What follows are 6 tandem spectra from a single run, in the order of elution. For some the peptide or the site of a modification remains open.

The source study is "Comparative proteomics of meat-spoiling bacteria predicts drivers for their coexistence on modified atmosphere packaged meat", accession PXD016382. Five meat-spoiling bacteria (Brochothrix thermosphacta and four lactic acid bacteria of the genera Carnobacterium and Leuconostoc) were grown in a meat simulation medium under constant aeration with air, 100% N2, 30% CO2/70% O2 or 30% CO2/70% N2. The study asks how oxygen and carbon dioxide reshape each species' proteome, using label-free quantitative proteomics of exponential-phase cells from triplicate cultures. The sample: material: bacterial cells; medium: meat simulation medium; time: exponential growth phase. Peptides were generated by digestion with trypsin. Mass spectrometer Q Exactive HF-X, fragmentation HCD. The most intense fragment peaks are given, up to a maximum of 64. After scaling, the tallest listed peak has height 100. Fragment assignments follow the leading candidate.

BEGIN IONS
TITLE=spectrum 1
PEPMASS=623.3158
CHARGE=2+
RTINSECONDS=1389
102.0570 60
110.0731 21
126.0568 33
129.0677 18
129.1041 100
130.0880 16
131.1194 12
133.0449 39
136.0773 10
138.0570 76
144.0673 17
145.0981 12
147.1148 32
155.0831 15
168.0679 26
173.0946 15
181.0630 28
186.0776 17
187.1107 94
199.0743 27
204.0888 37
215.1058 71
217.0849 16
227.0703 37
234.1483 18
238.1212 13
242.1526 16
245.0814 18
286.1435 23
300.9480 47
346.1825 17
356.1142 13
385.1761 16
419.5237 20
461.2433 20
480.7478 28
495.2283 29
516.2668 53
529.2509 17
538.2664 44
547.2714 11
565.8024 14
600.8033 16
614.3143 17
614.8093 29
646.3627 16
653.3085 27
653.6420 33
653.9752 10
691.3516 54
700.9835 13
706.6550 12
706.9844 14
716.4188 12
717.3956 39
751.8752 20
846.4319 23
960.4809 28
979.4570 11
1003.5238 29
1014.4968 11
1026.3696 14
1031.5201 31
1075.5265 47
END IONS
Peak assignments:
- y1 +K, 147.11
- y4 +DQA, 461.24
- y5 +K[Carbamidomethyl], 646.36
- y6 +A, 717.40
- y7 +E, 846.43
- y8 +N, 960.48
- y8²⁺, 480.75
- y9 +A, 1031.52
- y9²⁺, 516.27
- y10²⁺ +V, 565.80
- b2 +DV, 215.11
- b3 +A, 286.14
- y1-H2O, 129.10
- y1-NH3, 130.09
- y9-NH3, 1014.50
- a2, 187.11
- parent-H2O²⁺, 614.31
- parent-NH3²⁺, 614.81
- E immonium, 102.06
Plausible peptides:
  DVANEAK[Carbamidomethyl]DQAK | 0.75
  another sequence or form | 0.25
Precursor neutral mass: 1244.617 Da

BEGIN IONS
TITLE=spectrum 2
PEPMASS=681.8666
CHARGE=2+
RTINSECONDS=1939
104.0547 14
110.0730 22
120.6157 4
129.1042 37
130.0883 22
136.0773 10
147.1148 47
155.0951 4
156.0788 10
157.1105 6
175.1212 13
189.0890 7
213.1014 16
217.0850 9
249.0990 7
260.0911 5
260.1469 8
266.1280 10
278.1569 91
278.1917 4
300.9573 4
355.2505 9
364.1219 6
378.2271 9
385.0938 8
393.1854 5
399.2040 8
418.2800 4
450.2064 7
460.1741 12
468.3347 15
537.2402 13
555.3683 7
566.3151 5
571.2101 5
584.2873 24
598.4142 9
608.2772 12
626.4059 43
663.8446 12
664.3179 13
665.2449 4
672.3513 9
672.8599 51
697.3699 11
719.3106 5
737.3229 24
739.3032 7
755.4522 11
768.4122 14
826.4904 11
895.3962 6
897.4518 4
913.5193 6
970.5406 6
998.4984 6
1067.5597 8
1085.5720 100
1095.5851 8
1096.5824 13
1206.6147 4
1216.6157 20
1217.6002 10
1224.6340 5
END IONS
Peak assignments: -
Plausible peptides: no reliable match
Precursor neutral mass: 1361.719 Da

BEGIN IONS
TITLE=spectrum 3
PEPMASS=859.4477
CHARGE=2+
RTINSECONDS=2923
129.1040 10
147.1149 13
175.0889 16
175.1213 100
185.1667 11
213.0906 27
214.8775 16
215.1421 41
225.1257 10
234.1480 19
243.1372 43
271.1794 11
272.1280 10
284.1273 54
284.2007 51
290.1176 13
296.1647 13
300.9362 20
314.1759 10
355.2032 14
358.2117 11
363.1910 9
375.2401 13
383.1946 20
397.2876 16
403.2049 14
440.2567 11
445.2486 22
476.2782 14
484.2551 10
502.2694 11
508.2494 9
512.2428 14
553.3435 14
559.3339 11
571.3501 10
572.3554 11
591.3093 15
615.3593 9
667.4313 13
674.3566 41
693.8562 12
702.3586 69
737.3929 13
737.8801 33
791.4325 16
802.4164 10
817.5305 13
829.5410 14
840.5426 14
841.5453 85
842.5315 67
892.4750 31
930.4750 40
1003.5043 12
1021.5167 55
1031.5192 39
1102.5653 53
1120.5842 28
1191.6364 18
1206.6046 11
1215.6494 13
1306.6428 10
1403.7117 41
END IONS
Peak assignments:
- y1 +K, 147.11
- y2 +S, 234.15
- y3 +E, 363.19
- y4 +L, 476.28
- y5 +D, 591.31
- y7 +TV, 791.43
- y8 +T, 892.48
- y9 +E, 1021.52
- y10 +V, 1120.58
- y11 +A, 1191.64
- y13 +PD, 1403.71
- y13²⁺, 702.36
- y14²⁺ +A, 737.88
- b2 +EI, 243.14
- b3 +A, 314.18
- y1-H2O, 129.10
- y9-H2O, 1003.50
- b2-H2O, 225.13
- b3-H2O, 296.16
- b5-H2O, 508.25
- a2, 215.14
- APD internal, 284.13
- PDAV internal, 383.19
- PDAVE internal, 512.24
Plausible peptides:
  EIAPDAVETTVDLESK selected as M+1 | 0.99
Precursor neutral mass: 1716.881 Da (M+1 peak)

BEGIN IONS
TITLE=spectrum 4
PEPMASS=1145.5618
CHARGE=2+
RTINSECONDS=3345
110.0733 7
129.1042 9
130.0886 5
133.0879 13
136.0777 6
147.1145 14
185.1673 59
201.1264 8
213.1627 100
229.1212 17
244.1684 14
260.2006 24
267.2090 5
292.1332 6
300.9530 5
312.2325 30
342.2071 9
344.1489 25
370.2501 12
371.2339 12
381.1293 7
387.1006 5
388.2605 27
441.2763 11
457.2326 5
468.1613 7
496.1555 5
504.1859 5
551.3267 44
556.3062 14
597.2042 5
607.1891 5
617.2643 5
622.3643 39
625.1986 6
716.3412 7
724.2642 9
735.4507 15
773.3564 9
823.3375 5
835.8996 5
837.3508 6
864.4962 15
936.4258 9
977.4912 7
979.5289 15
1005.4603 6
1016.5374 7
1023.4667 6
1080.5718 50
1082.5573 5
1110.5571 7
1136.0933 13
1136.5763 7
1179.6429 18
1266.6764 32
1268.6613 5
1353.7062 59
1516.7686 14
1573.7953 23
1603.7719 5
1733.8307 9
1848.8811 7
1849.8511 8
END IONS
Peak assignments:
- y1 +K, 147.11
- y2 +L, 260.20
- y3 +Q, 388.26
- y4 +Y, 551.33
- y5 +A, 622.36
- y6 +L, 735.45
- y7 +E, 864.50
- y8 +D, 979.53
- y9 +T, 1080.57
- y10 +V, 1179.64
- y11 +S, 1266.68
- y12 +S, 1353.71
- y13 +Y, 1516.77
- y14 +G, 1573.80
- y15 +C[Carbamidomethyl], 1733.83
- b2 +VI, 213.16
- b3 +V, 312.23
- b4 +E, 441.28
- b5 +D, 556.31
- b6 +C[Carbamidomethyl], 716.34
- b7 +G, 773.36
- b8 +Y, 936.43
- b9 +S, 1023.47
- y1-H2O, 129.10
- y1-NH3, 130.09
- y3-H2O, 370.25
- y3-NH3, 371.23
- a2, 185.17
- VT internal, 201.13
- VE internal, 229.12
- YQ internal, 292.13
- IVE internal, 342.21
- VED internal, 344.15
- C[Carbamidomethyl]GY internal, 381.13
- IVED internal, 457.23
- C[Carbamidomethyl]GYS internal, 468.16
- DC[Carbamidomethyl]GY internal, 496.16
- VEDC[Carbamidomethyl] internal, 504.19
- Y immonium, 136.08
Plausible peptides:
  VIVEDC[Carbamidomethyl]GYSSVTDELAYQLK selected as M+1 | 0.99
Protein: Alpha/beta hydrolase (CKN69_12070, A0A5F0MCP8)
Taxon: Carnobacterium divergens
Precursor neutral mass: 2289.109 Da (M+1 peak)

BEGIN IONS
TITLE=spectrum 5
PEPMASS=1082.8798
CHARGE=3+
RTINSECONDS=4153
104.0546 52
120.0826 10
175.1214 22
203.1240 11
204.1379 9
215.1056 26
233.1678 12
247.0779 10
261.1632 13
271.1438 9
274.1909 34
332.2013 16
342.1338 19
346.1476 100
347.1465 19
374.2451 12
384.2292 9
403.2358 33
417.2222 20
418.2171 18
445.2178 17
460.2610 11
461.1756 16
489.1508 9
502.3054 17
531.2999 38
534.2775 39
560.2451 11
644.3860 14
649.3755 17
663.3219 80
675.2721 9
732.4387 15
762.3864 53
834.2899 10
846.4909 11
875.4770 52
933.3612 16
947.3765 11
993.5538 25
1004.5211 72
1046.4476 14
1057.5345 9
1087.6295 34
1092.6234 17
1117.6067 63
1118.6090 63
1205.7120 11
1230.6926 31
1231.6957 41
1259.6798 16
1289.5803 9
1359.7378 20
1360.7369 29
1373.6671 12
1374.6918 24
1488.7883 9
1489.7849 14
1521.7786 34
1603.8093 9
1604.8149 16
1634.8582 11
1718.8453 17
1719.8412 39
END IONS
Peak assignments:
- y3²⁺ +LFK, 204.14
- y6 +PDI, 732.44
- y7 +N, 846.49
- y8 +F, 993.55
- y9 +V, 1092.62
- y10 +L, 1205.71
- b10, 1057.53
- b13 +MNA, 1373.67
- M immonium, 104.05
- F immonium, 120.08
Plausible peptides:
  GFGFGHNINLMNAPEDYYLVFNPDILFK selected as M+1 | 0.85
  another sequence or form | 0.15
Protein: Glycosyl transferase family 2 (CKN69_00200, A0A2R7ZX93)
Taxon: Carnobacterium divergens
Precursor neutral mass: 3245.618 Da (M+1 peak)

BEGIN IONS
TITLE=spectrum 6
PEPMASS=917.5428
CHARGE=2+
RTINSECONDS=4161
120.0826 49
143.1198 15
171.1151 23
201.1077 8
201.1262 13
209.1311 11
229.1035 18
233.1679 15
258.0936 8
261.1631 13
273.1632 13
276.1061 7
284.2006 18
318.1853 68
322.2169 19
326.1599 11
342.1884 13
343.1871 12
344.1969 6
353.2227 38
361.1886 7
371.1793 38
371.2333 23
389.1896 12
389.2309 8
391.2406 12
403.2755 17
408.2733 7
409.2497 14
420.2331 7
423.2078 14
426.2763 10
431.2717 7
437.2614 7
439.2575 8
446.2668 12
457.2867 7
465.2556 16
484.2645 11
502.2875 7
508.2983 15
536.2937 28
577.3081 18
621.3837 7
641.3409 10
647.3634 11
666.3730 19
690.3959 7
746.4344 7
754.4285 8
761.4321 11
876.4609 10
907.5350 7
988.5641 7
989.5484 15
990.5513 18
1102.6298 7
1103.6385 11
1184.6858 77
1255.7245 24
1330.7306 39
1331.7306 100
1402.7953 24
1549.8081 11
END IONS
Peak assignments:
- y3 +LMK, 391.24
- y5 +QQ, 647.36
- y8 +ELV, 988.56
- y10 +PV, 1184.69
- y11 +A, 1255.72
- y12 +F, 1402.80
- b2 +IG, 171.12
- b3 +F, 318.19
- b4 +I, 431.27
- b7 +FAP, 746.43
- a2, 143.12
- a4, 403.28
- PVEL internal, 439.26
- GFIF internal, 465.26
- F immonium, 120.08
Plausible peptides:
  IGFIFAPVELVQQLMK selected as M+1 | 0.90
Protein: Aminotransferase (CKN69_07995, A0A7Z8G448)
Taxon: Carnobacterium divergens
Precursor neutral mass: 1833.071 Da (M+1 peak)